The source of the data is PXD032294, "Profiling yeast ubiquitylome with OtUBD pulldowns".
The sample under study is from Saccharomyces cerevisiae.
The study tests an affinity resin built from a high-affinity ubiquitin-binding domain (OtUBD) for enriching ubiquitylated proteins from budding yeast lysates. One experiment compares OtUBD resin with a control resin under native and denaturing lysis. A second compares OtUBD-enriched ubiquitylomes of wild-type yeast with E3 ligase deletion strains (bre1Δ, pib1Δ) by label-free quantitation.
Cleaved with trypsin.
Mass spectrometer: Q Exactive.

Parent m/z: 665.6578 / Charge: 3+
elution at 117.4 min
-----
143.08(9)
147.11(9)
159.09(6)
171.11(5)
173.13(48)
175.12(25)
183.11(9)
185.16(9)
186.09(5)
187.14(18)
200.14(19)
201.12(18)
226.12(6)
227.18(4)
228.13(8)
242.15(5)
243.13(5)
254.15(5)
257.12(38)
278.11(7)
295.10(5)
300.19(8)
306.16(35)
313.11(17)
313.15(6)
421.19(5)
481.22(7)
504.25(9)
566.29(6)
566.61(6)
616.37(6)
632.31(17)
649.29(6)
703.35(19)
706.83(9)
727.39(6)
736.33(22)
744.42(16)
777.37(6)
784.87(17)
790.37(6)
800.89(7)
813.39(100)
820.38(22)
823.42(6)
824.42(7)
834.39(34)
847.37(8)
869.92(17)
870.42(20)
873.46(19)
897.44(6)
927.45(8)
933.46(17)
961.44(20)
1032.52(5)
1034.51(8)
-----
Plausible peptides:
1) EYRLEEITPQSIDDMR | 90%
Modifications: none
Calculated monoisotopic mass: 1993.9415 Da
Mass error: +5.0 ppm
Explained intensity: 22%
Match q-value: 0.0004
Protein's organism: Saccharomyces cerevisiae
Precursor neutral mass: 1993.952 Da
Order taken from the database: E1-E6, I12-D13
Assignments:
  175.12 y1
  306.16 y2
  313.15 int(PQS)
  421.19 y3
  481.22 y8(2+)
  566.29 b9(2+)
  649.29 y5
  736.33 y6
  820.38 b6
  933.46 b7
  961.44 y8
  1034.51 b8